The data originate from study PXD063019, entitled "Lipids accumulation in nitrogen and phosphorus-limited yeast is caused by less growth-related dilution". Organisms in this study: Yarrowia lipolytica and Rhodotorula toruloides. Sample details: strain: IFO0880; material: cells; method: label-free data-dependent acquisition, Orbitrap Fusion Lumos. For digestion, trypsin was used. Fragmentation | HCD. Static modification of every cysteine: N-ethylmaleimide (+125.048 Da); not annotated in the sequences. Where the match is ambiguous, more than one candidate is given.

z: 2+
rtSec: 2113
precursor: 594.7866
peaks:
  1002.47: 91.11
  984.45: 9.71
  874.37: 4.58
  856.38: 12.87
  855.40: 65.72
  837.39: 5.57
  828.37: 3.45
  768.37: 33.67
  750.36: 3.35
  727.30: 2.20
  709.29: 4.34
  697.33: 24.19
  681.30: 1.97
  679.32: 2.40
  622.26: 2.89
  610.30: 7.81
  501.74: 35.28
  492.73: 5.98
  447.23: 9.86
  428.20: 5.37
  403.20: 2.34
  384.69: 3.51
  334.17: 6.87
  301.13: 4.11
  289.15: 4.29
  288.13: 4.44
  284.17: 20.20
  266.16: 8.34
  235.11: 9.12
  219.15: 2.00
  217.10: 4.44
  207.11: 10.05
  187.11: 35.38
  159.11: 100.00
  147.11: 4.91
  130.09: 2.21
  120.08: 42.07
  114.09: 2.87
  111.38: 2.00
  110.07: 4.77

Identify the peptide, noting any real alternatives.
SVFSASYYHK - 99%

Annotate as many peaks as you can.
y1 147.11 | y2 284.17 | y3 447.23 | y4 610.30 | y5 697.33 | y6 768.37 | y6 2+ 384.69 | y7 855.40 | y7 2+ 428.20 | y8 1002.47 | y8 2+ 501.74 | b2 187.11 | b3 334.17 | y1-NH3 130.09 | y2-H2O 266.16 | y5-H2O 679.32 | y6-H2O 750.36 | y7-H2O 837.39 | y8-H2O 984.45 | y8-H2O 2+ 492.73 | b4-H2O 403.20 | a2 159.11 | internal-FS-CO 207.11 | internal-FS-H2O 217.10 | internal-FS 235.11 | internal-YH 301.13 | imm. H 110.07 | imm. F 120.08

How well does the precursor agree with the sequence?
The m/z calculates to 594.7878, so the error is -2.1 ppm.

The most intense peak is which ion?
m/z 159.11 is identified as a2, representing the first 2 residues (SV), charge 1+, minus CO.